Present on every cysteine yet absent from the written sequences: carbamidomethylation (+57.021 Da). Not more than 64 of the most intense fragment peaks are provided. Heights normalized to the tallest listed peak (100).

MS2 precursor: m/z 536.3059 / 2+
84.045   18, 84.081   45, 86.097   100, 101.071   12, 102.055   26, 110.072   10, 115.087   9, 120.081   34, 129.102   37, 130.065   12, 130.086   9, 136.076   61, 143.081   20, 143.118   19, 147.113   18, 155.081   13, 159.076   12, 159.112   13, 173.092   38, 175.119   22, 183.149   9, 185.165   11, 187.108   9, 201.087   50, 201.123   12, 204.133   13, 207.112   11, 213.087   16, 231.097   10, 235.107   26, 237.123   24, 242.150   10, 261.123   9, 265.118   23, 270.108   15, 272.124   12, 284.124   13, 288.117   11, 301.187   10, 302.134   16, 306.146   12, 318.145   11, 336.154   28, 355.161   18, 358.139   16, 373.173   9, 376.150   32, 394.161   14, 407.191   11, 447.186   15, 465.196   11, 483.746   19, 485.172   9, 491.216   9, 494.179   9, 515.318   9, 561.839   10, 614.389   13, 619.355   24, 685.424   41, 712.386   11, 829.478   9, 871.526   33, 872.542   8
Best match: AESVAVTLGPK (confidence 99%)
Calculated monoisotopic mass: 1070.5972 Da
Share of listed intensity explained: 39%
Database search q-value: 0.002
Observed mass: 1070.597 Da
Cleavage: one end was not made by the enzyme
Order taken from the database: A1-E2, T7-L8, G9-P10
Marked peaks: 84.045 [immonium E-H2O], 84.081 [immonium K-NH3], 86.097 [immonium L/I], 102.055 [immonium E], 129.102 [y(1)-H2O+], 130.086 [y(1)-NH3+], 147.113 [y(1)+], 173.092 [a(2)+], 201.087 [b(2)+], 270.108 [b(3)-H2O+], 288.117 [b(3)+], 301.187 [y(3)+], 515.318 [y(5)+], 614.389 [y(6)+], 685.424 [y(7)+], 871.526 [y(9)+]

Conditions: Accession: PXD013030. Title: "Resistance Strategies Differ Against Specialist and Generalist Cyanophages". Proteins extracted in 2% SDC with sonication, reduced, alkylated and digested twice with trypsin, desalted on C18 tips; label-free reverse-phase nanoLC (180 min gradient) on a Q Exactive Plus, positive mode, top-10 HCD. Recorded for this sample: organism: Synechococcus; treatment: cyanophage infection. The protease here was trypsin. Fragmentation type: HCD.